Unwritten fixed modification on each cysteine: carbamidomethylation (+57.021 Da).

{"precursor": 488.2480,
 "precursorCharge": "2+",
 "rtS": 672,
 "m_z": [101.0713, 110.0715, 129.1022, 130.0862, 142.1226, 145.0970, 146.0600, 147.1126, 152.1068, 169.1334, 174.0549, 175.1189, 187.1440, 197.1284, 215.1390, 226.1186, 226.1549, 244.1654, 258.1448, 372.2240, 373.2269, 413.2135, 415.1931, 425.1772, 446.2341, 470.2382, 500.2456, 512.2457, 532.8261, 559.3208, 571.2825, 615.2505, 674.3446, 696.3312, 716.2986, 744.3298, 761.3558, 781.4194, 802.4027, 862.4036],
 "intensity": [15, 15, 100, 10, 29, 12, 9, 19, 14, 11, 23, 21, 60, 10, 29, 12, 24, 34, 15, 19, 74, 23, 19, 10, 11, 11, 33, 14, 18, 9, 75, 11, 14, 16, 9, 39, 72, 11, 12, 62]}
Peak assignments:
147.1126	y1 +K
413.2135	y3 +HE
500.2456	y4 +S
571.2825	y5 +A
761.3558	y6 +W(kyn)
862.4036	y7 +T
215.1390	b2 +LT
415.1931	b7^2+
129.1022	y1-H2O
130.0862	y1-NH3
258.1448	y2-H2O
744.3298	y6-NH3
197.1284	b2-H2O
187.1440	a2
425.1772	int(ASHE)
110.0715	H immonium
Peptide call: LTW(kyn)ASHEK
Confidence: very likely, 90%
Molecular formula: C43H66N12O14
Precursor mass error: -0.7 ppm
Matched intensity: 58%
Bond coverage: 6 of 7
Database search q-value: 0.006
Protein's organism: Homo sapiens
Measured neutral mass: 974.481 Da
Residues whose order the peaks leave open: H6-E7

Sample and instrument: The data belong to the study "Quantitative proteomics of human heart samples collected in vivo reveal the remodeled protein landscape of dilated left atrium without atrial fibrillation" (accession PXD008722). Species: Homo sapiens. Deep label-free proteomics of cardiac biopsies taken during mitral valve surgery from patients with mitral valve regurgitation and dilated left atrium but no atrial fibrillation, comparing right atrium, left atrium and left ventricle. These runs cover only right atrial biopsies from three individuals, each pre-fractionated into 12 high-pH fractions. Sample details: material: right atrium biopsy; clinical group: mitral valve regurgitation; fraction: 9. Proteolysis was carried out with trypsin. Spectra from Q Exactive, fragmentation method HCD.